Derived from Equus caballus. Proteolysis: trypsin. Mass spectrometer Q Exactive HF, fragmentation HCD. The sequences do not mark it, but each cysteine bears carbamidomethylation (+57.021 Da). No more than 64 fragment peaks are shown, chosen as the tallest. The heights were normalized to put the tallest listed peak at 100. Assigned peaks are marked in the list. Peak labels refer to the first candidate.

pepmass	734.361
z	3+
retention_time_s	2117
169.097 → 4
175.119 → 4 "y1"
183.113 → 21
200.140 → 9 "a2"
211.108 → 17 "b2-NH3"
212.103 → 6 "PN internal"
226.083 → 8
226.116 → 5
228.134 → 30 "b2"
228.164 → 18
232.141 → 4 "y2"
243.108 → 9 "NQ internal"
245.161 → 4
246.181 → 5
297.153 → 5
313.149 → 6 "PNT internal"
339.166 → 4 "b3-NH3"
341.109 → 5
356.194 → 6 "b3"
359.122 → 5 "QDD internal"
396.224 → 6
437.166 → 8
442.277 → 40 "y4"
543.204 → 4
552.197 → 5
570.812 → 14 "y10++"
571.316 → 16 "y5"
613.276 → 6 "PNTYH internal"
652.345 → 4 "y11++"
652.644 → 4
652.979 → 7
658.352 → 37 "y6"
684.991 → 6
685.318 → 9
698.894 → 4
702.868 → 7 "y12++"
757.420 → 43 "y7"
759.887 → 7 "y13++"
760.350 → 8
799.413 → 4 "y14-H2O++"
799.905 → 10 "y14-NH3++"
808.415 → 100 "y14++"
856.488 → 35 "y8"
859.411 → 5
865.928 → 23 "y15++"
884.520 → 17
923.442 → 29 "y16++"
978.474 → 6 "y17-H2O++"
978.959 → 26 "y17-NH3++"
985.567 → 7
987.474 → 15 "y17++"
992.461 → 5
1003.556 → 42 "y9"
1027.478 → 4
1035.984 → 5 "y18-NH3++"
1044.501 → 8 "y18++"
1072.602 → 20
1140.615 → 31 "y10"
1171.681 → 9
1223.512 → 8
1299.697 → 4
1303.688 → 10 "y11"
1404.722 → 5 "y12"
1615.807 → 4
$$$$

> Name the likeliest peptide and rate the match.
LNQDDPNTYHFVVSEPLGR (99%)
Likely interfering peptide: APQVSTPTLVEIGR (2+, m/z 734.41): b2 169.097, b3 297.153, b4 396.224, y8 884.520, y9 985.567, y10 1072.602